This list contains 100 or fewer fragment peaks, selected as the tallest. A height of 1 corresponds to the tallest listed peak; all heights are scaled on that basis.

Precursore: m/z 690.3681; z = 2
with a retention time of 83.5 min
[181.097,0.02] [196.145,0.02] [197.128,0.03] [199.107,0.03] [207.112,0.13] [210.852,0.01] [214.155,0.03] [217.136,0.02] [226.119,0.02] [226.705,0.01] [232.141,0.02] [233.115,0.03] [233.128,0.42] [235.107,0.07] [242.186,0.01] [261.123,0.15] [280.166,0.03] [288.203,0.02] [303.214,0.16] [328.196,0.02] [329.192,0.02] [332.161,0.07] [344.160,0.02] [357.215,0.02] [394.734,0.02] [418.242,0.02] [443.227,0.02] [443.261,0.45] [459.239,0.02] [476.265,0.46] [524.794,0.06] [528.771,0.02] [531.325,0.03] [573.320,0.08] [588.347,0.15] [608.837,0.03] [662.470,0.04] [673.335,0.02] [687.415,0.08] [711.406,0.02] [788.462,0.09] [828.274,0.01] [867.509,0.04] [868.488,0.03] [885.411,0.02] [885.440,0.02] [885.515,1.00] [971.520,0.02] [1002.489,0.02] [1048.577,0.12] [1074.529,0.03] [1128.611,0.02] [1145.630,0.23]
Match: YAPYPTVGLKDR (98%)
Mods: none; Chemical formula: C64H98N16O18; Calculated monoisotopic mass: 1378.7245 Da; Precursor error: -2.1 ppm; Explained intensity: 74%; Bond coverage: 9 of 11; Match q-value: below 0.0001; Protein match: 2-isopropylmalate synthase (leuA-2, Q8KAP9); Order not fixed by the main ion series: K10-R12
Fragment ions:
418.242,y3
531.325,y4
588.347,y5
687.415,y6
788.462,y7
394.734,y7^2
885.515,y8
443.261,y8^2
1048.577,y9
524.794,y9^2
1145.630,y10
573.320,y10^2
608.837,y11^2
235.107,b2
332.161,b3
867.509,y8-18
868.488,y8-17
1128.611,y10-17
207.112,a2
181.097,PT-18 internal
199.107,PT internal
233.128,PY-28 internal
242.186,LK internal
261.123,PY internal
357.215,LKD internal

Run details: The sample was sourced from Chlorobaculum tepidum TLS. Recorded for this sample: material: whole cell lysate; time: 40 hours post incubation. The digesting enzyme was trypsin. Peptides were fragmented with HCD.